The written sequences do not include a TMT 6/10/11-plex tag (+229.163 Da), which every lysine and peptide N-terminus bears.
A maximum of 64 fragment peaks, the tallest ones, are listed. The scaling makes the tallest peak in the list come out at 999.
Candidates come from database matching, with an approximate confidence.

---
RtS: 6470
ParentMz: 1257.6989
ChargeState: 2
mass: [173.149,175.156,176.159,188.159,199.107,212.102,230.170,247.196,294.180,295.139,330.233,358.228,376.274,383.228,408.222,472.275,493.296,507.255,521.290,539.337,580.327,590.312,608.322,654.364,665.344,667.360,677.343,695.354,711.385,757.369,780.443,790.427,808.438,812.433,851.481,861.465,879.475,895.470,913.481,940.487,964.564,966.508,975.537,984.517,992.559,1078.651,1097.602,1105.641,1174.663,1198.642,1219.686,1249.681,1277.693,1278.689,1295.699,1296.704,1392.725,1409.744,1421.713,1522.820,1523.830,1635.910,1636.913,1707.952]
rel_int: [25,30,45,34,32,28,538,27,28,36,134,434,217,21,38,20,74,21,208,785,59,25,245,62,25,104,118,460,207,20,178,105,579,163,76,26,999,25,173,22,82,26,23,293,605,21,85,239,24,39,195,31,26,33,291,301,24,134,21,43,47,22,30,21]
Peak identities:
376.274: y1 +K
539.337: y2 +Y
654.364: y3 +D
711.385: y4 +G
812.433: y5 +T
913.481: y6 +T
984.517: y7 +A
1097.602: y8 +I
1198.642: y9 +T
1295.699: y10 +P
1409.744: y11 +N
1522.820: y12 +I
1635.910: y13 +L
358.228: b1 +Q
521.290: b2 +Y
608.322: b3 +S
695.354: b4 +S
808.438: b5 +L
879.475: b6 +A
992.559: b7 +L
1105.641: b8 +I
1219.686: b9 +N
895.470: y6-H2O
966.508: y7-H2O
1277.693: y10-H2O
1392.725: y11-NH3
590.312: b3-H2O
677.343: b4-H2O
790.427: b5-H2O
861.465: b6-H2O
975.537: b7-NH3
330.233: a1
493.296: a2
580.327: a3
667.360: a4
780.443: a5
851.481: a6
964.564: a7
199.107: int PT
212.102: int NP
383.228: int PTIA
230.170: tag ion
1278.689: y10-H2O+i
1296.704: y10+i
1523.830: y12+i
1636.913: y13+i
Hits:
* QYSSLALINPTIATTGDYK 99%
Formula: C108[13C]8H186N24[15N]2O35
Precursor mass error: +2.0 ppm
Matched intensity: 95%
Protein: GH04238p (Dmel\CG5597, Q9W1H6)
Position in protein: 100-118
Precursor neutral mass: 2513.383 Da
Stretches of unproven order: none

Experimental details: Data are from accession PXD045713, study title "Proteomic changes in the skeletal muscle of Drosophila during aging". The sample was prepared from Drosophila melanogaster. The sample: run type: fraction series; strain: w1118; material: thorax (skeletal muscle), male; mixed conditions: age 1 week and 8 weeks; fraction: 3. The protease used was trypsin. Measured on Orbitrap Fusion (HCD).